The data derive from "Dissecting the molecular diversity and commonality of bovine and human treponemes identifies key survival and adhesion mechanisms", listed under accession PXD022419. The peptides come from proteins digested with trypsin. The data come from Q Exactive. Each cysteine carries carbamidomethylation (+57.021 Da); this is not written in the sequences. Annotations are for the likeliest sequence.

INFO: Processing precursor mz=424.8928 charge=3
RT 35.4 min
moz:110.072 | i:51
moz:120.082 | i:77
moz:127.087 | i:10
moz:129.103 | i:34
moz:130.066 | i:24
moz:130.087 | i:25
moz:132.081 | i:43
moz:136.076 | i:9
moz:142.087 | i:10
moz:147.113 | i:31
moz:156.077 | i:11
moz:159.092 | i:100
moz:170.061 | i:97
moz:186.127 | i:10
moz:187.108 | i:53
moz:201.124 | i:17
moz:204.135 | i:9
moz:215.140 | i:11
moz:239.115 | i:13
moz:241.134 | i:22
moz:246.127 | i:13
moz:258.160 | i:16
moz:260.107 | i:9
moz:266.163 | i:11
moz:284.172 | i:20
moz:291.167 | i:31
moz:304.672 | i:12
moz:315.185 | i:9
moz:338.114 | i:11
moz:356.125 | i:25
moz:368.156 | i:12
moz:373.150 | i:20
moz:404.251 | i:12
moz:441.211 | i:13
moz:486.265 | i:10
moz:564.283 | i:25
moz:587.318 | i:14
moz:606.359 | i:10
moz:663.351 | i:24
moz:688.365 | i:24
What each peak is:
- H immonium, 110.07
- y(1)-H2O, 129.10
- y(1)-NH3, 130.09
- y(1), 147.11
- W immonium, 159.09
- y(2)-H2O, 266.16
- y(2), 284.17
- b(3), 373.15
- int. TTTH, 441.21
- y(4), 486.27
- y(5), 587.32
- y(6), 688.37
Best candidate: WADIVTTTTHK - 99%
Modified residues: none
Molecular formula: C57H89N15O18
Theoretical neutral mass: 1271.6510 Da
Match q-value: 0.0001
Residues the ladder does not order: W1-D3, I4-V5
Probably co-isolated: WVCLSGK/2 at m/z 425.22, with y(2) 204.14, y(3) 291.17, y(4) 404.25, y(5) 564.28, y(6) 663.35